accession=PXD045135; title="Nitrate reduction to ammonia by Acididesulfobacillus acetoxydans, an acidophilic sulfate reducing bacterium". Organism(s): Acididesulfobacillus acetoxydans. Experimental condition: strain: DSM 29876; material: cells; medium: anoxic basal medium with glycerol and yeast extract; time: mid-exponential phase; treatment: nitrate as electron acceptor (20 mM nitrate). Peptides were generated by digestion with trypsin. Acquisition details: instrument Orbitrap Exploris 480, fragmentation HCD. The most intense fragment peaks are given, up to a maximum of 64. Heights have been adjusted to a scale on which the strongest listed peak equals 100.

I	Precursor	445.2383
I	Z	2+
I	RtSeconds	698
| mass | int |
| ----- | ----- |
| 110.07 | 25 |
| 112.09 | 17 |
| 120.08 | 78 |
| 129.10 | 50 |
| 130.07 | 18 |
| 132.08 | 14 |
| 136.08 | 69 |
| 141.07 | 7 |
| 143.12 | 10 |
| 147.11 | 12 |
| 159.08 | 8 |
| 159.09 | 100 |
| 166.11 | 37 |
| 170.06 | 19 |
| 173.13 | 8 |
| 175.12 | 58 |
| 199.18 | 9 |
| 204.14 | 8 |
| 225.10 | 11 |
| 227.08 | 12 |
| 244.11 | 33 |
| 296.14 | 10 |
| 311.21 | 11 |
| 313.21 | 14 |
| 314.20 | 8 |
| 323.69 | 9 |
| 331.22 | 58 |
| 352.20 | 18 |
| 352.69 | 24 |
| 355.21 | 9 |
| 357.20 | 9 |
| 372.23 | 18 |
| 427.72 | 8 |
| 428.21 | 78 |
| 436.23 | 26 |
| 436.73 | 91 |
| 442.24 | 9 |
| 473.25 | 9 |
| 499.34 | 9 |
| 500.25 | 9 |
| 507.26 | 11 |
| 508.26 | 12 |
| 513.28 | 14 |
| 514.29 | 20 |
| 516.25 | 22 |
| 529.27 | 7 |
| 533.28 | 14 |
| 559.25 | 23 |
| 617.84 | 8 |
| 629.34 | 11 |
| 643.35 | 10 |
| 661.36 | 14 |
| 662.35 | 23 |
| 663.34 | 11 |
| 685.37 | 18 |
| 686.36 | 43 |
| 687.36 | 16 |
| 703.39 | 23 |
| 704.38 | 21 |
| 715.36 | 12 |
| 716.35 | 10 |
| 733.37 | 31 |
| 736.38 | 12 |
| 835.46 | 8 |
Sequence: WGISDRR 0.98
PTMs: none | Precursor mass error: +6.1 ppm | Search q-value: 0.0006 | Neutral mass: 888.462 Da | Order not fixed by the main ion series: S4-D5
Fragment annotation: 112.09 (immonium R-NH3); 159.09 (immonium W); 175.12 (y1); 244.11 (b2); 313.21 (y2-H2O); 314.20 (y2-NH3); 323.69 (y5++); 331.22 (y2); 352.20 (y6++); 357.20 (b3); 436.23 (precursor-H2O++); 436.73 (precursor-NH3++); 516.25 (y4-NH3); 533.28 (y4); 559.25 (b5); 629.34 (y5-NH3); 685.37 (y6-H2O); 686.36 (y6-NH3); 703.39 (y6); 715.36 (b6)
Probable second peptide in the scan: NKYTYFASHAK [z=3] - 147.11 (y1); 355.21 (y3); 442.24 (y4); 507.26 (b4); 513.28 (y5)